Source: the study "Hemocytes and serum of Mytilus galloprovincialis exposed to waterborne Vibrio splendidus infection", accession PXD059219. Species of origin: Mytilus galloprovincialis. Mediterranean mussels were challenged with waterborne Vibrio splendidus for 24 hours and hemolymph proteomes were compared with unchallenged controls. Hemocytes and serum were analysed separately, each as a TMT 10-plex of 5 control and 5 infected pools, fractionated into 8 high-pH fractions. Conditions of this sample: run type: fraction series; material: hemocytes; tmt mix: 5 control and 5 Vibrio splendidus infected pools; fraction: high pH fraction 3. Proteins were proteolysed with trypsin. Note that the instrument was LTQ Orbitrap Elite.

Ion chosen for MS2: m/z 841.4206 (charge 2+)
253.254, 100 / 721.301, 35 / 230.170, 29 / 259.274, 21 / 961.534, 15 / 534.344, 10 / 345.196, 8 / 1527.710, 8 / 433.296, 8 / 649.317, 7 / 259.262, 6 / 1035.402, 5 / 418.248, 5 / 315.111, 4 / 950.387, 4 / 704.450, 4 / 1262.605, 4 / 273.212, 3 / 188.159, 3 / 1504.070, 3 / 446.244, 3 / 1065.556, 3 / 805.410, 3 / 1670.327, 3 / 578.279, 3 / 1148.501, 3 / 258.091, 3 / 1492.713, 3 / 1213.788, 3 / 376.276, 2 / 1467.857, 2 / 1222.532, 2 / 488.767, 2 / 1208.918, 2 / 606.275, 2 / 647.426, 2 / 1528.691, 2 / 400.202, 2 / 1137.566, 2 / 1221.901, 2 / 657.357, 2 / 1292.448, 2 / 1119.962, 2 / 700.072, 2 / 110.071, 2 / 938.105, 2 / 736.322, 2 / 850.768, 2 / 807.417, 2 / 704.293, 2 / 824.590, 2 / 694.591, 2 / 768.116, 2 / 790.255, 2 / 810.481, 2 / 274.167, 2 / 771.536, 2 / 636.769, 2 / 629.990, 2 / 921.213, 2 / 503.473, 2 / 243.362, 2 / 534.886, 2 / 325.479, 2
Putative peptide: (+229.16)-DTC(+57.02)DPC(+57.02)GITGK(+229.16)
Confidence in the match: high
Modifications: a TMT 6/10/11-plex tag on the N-terminus, carbamidomethylation on C3, carbamidomethylation on C6 and a TMT 6/10/11-plex tag on K11
Molecular formula: C63[13C]8H118N16[15N]2O24S2
Calculated monoisotopic mass: 1680.8217 Da
Matched intensity: 36%
Bond coverage: 9 of 10
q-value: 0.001
Protein: Uncharacterized protein (MGAL_10B053135, A0A8B6DZB8)
Organism: Mytilus galloprovincialis
Measured neutral mass: 1680.827 Da
Explained peaks: 230.17 intact tag, 315.11 internal PC(+57.02)G, 345.20 b1, 376.28 y1, 418.25 a2, 433.30 y2, 446.24 b2, 534.34 y3, 578.28 a3, 606.28 b3, 647.43 y4, 704.45 y5, 721.30 b4, 961.53 y7, 1035.40 b7